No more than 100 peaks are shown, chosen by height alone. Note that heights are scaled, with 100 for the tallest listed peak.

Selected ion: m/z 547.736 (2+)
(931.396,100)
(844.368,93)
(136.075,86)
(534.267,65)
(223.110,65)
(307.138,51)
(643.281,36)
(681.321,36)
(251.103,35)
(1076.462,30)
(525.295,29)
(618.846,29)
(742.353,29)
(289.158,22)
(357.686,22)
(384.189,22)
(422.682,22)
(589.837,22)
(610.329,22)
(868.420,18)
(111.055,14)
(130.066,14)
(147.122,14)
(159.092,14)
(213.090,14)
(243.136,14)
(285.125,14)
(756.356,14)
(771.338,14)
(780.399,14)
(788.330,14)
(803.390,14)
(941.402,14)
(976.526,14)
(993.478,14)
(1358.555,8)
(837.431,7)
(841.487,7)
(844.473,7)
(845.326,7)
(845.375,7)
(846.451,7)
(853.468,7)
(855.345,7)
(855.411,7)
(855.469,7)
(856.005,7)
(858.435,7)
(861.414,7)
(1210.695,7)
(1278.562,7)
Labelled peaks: 136.075 (imm. Y), 223.110 (a2), 251.103 (b2), 307.138 (y2), 422.682 (y6^2), 534.267 (y4), 788.330 (b6), 844.368 (y6), 845.375 (y6 M+1), 931.396 (y7)
Putative IDs:
1) YSYM(ox)NIC(cam)K: firm, 98%
Share of listed intensity explained: 46% | Bonds covered: 4 of 7 | Protein: Outer dense fiber protein 1 (ODF1, Q29077) | Protein's organism: Sus scrofa | Observed mass: 1093.457 Da | Residues the ladder does not order: Y3-M4, N5-I6, C7-K8

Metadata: Species sampled: Sus scrofa domesticus. The study compares the proteome of fresh and frozen-thawed boar spermatozoa taken from the cauda epididymis and from the ejaculate of the same boars, which differ in how well they survive freezing. Four sperm sources (fresh and frozen-thawed, epididymal and ejaculated) were quantified by SWATH with three technical replicates each. Recorded for this sample: material: spermatozoa. Proteins were digested with trypsin. These spectra were measured on TripleTOF 5600.